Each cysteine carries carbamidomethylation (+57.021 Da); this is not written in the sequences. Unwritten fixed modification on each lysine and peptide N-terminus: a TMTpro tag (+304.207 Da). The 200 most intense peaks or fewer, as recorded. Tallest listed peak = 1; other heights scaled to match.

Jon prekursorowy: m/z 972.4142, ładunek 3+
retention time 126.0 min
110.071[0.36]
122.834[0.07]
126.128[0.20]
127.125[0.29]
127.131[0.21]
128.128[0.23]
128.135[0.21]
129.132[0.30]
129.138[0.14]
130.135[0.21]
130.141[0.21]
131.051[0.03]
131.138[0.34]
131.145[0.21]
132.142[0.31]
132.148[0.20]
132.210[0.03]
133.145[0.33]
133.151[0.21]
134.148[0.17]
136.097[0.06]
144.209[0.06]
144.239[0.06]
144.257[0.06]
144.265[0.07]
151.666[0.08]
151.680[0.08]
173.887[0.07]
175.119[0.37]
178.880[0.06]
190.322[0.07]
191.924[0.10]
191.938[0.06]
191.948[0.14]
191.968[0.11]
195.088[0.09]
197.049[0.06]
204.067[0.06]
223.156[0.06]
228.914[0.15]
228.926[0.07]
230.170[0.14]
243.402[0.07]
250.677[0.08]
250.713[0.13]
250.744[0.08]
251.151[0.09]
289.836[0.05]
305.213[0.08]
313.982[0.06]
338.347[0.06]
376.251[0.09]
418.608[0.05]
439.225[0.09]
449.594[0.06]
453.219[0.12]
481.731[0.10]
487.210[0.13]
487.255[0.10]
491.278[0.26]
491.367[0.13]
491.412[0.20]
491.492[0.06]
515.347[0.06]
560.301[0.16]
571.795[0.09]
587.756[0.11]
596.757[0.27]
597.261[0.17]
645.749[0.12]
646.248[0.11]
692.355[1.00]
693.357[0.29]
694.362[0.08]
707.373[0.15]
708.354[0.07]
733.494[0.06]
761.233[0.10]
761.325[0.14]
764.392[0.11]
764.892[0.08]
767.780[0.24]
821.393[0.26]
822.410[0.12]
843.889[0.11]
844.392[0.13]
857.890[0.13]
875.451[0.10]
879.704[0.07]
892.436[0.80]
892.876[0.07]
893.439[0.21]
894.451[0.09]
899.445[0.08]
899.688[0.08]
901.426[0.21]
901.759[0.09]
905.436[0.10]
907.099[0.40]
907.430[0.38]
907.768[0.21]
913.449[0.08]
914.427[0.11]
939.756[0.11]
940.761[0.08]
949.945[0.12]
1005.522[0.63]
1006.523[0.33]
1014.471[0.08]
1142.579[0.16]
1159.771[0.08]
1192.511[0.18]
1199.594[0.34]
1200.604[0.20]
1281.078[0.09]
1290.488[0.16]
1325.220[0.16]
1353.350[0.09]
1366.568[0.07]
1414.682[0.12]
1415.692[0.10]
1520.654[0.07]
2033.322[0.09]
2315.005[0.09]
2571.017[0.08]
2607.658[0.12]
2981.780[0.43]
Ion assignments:
175.119,y1+
692.355,y5+
821.393,y6+
892.436,y7+
1005.522,y8+
1142.579,y9+
571.795,y9++
1199.594,y10+
1414.682,y12+
764.392,y13++
376.251,b1+
491.278,b2+
560.301,b3-H3PO4+
707.373,b4-H3PO4+
1290.488,b9-H3PO4+
939.756,precursor-H3PO4+++
110.071,immonium H
305.213,cleaved tag
126.128,tag reporter
127.125,tag reporter
127.131,tag reporter
128.128,tag reporter
128.135,tag reporter
129.132,tag reporter
129.138,tag reporter
130.135,tag reporter
130.141,tag reporter
131.138,tag reporter
131.145,tag reporter
132.142,tag reporter
132.148,tag reporter
133.145,tag reporter
133.151,tag reporter
134.148,tag reporter
693.357,y5+ M+1
694.362,y5+ M+2
764.892,y13++ M+1
893.439,y7+ M+1
1006.523,y8+ M+1
1200.604,y10+ M+1
1415.692,y12+ M+1
Top hit: ADS(ph)FS(ph)EGDDLSQGHLAEPCFLR
Match confidence: 99%
Modifications: phosphorylation on S3 and phosphorylation on S5 | Elemental formula: C112[13C]7H182N30[15N]2O47P2S | Calculated monoisotopic mass: 2914.2207 Da | Explained intensity: 52% | Bonds covered: 11 of 21 | Source protein: Brain-enriched guanylate kinase-associated protein (Begain, Q68EF6) | Protein positions: 481-502 | Species: Mus musculus | Order not fixed by the main ion series: S3-D9, S11-Q12, P18-L21

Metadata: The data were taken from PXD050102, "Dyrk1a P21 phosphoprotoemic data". Taxon: Mus musculus. Protease: trypsin. For these measurements the instrument was Orbitrap Fusion and fragmentation was done by HCD.